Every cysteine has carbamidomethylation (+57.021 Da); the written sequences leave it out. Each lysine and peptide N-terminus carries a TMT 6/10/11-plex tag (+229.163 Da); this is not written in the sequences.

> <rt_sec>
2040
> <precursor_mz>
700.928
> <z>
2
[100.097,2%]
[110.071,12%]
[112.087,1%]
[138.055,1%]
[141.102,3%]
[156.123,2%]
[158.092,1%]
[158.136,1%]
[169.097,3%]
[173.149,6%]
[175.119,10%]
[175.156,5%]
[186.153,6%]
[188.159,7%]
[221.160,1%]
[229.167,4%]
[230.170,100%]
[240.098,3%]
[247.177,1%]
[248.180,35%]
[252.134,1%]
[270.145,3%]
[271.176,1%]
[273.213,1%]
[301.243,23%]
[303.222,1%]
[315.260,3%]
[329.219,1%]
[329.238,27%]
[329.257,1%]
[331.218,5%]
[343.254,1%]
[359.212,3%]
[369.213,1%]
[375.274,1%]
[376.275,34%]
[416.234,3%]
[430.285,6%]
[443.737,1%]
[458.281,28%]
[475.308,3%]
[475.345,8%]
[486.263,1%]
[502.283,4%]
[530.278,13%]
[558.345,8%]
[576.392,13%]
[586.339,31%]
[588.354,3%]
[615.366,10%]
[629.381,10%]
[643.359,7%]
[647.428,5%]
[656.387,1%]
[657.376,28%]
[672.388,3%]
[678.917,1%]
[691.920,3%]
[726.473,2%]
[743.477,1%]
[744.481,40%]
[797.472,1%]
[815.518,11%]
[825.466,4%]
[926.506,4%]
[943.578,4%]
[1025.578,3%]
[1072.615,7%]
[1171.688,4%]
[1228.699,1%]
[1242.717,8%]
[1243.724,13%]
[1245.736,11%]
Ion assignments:
- 376.275: y1
- 475.345: y2
- 576.392: y3
- 647.428: y4
- 744.481: y5
- 815.518: y6
- 943.578: y7
- 1072.615: y8
- 329.238: b1
- 458.281: b2
- 586.339: b3
- 657.376: b4
- 825.466: b6
- 926.506: b7
- 1025.578: b8
- 726.473: y5-18
- 301.243: a1
- 430.285: a2
- 558.345: a3
- 629.381: a4
- 797.472: a6
- 691.920: precursor-18^2+
- 141.102: int AP-28
- 169.097: int AP
- 252.134: int PAT-18
- 270.145: int PAT
- 369.213: int PATV
- 230.170: whole tag
Putative peptide: VEQAPATVK (secure)
Calculated monoisotopic mass: 1399.8441 Da; Share of listed intensity explained: 66%; Cleavages seen: 8 of 8; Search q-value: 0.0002; Protein's organism: Oreochromis niloticus; Residues the ladder does not order: none

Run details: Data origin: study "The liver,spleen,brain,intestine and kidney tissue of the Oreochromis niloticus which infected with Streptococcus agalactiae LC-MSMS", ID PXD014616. The sample was taken from Oreochromis niloticus niloticus. The protease used was trypsin. Instrument: Q Exactive (fragmentation by HCD).